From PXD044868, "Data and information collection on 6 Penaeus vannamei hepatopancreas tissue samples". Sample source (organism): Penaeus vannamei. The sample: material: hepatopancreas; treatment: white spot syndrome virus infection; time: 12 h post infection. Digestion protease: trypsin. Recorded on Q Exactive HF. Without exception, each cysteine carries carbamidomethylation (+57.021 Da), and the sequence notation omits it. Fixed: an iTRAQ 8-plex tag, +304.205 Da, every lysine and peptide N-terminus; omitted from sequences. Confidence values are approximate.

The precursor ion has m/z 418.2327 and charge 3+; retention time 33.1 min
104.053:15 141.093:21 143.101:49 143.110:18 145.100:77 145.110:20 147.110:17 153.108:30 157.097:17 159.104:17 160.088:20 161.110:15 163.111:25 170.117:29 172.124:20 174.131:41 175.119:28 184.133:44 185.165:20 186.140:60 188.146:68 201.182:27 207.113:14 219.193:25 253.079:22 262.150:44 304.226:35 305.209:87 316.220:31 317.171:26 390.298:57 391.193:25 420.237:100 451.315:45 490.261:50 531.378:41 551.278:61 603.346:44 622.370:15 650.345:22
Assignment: DMVIVESR
Probability correct: 0.99
Lower-ranked matches: none close
PTMs: only the fixed ones
Monoisotopic mass: 1251.6800 Da
Mass error: -3.0 ppm
Bond coverage: 7 of 7
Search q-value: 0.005
Residues whose order the peaks leave open: none
Peak labels:
104.053 15 imm(M)
141.093 21 ?
143.101 49 ?
143.110 18 ?
145.100 77 ?
145.110 20 ?
147.110 17 ?
153.108 30 ?
157.097 17 ?
159.104 17 ?
160.088 20 ?
161.110 15 ?
163.111 25 ?
170.117 29 ?
172.124 20 ?
174.131 41 ?
175.119 28 y1
184.133 44 ?
185.165 20 ?
186.140 60 ?
188.146 68 ?
201.182 27 ?
207.113 14 ?
219.193 25 ?
253.079 22 ?
262.150 44 y2
304.226 35 ?
305.209 87 ?
316.220 31 ?
317.171 26 ?
390.298 57 ?
391.193 25 y3
420.237 100 b1
451.315 45 ?
490.261 50 y4
531.378 41 ?
551.278 61 b2
603.346 44 y5
622.370 15 ?
650.345 22 b3